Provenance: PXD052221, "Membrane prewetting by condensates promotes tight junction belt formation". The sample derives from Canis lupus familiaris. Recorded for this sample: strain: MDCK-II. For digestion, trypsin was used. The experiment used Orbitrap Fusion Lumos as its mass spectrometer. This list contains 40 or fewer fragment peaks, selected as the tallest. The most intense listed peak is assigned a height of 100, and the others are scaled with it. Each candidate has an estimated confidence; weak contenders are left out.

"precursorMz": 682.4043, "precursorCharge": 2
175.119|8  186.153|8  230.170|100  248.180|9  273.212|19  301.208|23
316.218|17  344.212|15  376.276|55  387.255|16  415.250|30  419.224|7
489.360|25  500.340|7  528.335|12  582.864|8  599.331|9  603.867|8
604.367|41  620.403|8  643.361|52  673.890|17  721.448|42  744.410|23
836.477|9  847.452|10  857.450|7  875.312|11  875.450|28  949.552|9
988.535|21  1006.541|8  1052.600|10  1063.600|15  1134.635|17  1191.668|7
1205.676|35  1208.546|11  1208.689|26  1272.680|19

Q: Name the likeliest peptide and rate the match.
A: (tmt)-ANLDTMIK(tmt), probability 99%

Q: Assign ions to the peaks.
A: y1 376.276; y2 489.360; y3 620.403; y4 721.448; y5 836.477; y6 949.552; y7 1063.600; b1 301.208; b2 415.250; b3 528.335; b4 643.361; b5 744.410; b6 875.450; b7 988.535; a1 273.212; a2 387.255; a3 500.340; a6 847.452; precursor-17(2+) 673.890; whole tag 230.170

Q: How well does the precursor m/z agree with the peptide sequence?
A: The m/z should be 682.4046 in theory, so the error is -0.5 ppm.

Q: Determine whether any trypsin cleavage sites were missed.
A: None present.

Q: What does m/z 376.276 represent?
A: You are looking at y1 at m/z 376.276, which corresponds to the last residue (K), charge 1+.

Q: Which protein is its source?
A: MHC class II DR alpha chain (DLA-DRA, A0A8C0RKW1), residues 181 to 188 (other genes whose proteins hold it: 4).